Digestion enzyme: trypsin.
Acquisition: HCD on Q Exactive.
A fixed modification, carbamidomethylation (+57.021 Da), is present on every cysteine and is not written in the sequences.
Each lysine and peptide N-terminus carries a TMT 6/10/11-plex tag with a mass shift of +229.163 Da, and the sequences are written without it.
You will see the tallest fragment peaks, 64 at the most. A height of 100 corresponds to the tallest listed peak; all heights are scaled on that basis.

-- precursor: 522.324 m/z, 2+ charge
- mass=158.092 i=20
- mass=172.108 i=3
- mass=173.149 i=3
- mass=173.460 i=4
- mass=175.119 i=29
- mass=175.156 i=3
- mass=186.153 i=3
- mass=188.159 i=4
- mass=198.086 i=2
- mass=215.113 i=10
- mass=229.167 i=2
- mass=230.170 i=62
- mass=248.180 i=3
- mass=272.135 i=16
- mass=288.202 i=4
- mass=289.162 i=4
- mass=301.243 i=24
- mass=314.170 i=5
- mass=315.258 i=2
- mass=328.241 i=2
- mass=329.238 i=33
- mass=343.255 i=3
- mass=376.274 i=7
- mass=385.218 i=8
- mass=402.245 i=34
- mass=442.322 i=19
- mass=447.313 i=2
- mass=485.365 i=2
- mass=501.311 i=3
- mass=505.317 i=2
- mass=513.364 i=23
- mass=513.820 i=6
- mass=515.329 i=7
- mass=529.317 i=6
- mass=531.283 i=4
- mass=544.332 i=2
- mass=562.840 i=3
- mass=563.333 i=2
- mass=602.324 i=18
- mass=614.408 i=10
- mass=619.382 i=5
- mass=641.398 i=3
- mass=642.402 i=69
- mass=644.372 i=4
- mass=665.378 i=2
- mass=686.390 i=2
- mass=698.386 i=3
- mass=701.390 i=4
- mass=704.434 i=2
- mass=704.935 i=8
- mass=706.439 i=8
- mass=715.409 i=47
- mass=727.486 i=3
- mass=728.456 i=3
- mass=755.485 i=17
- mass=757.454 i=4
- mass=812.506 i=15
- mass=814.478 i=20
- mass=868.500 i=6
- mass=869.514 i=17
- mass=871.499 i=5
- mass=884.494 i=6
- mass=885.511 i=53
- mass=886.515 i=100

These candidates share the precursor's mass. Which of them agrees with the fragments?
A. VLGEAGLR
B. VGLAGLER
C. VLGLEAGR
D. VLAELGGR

The answer is D. b and y ions matched: 7 for A, 4 for B, 7 for C and 12 for D.

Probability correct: 99%
Interpreted peaks:
* 175.119 = y1 +R
* 289.162 = y3 +GG
* 402.245 = y4 +L
* 531.283 = y5 +E
* 602.324 = y6 +A
* 715.409 = y7 +L
* 329.238 = b1 +V
* 442.322 = b2 +L
* 513.364 = b3 +A
* 642.402 = b4 +E
* 755.485 = b5 +L
* 812.506 = b6 +G
* 158.092 = y1-17
* 215.113 = y2-17
* 272.135 = y3-17
* 385.218 = y4-17
* 698.386 = y7-17
* 301.243 = a1
* 485.365 = a3
* 614.408 = a4
* 727.486 = a5
* 314.170 = internal-LAE
* 230.170 = intact tag